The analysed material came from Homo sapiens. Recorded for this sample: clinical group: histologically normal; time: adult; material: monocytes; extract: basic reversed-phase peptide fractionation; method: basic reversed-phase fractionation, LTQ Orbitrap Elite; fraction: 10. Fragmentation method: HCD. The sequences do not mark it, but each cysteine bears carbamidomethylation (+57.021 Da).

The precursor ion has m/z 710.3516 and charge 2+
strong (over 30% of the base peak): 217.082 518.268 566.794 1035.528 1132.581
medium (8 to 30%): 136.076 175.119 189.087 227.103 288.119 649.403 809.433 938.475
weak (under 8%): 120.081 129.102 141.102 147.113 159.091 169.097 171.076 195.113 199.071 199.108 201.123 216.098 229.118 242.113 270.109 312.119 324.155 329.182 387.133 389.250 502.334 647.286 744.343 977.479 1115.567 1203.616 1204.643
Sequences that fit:
1) TDAPPECFLTLR, probability 99%
Modified residues: only the fixed ones | Chemical formula: C62H98N16O20S | Intensity explained: 88% | Protein match: Dipeptidyl peptidase 3 (DPP3, Q9NY33) | Residues: 648-659 | Taxon: Homo sapiens | Neutral mass: 1418.689 Da | Order not shown by the fragments: T1-D2, T10-L11
Assigned peaks: 1035.528 y8, 566.794 y9++, 217.082 b2, 518.268 y8++, 1132.581 y9, 809.433 y6, 938.475 y7, 175.119 y1, 649.403 y5, 189.087 a2, 288.119 b3, 227.103 PE internal, 141.102 AP-CO internal, 389.250 y3, 502.334 y4, 169.097 AP internal, 120.081 imm(F), 199.108 PE-CO internal, 387.133 PEC internal, 270.109 b3-H2O, 1203.616 y10, 324.155 PPE internal, 647.286 PECFL internal, 195.113 PP internal, 199.071 b2-H2O, 744.343 PPECFL internal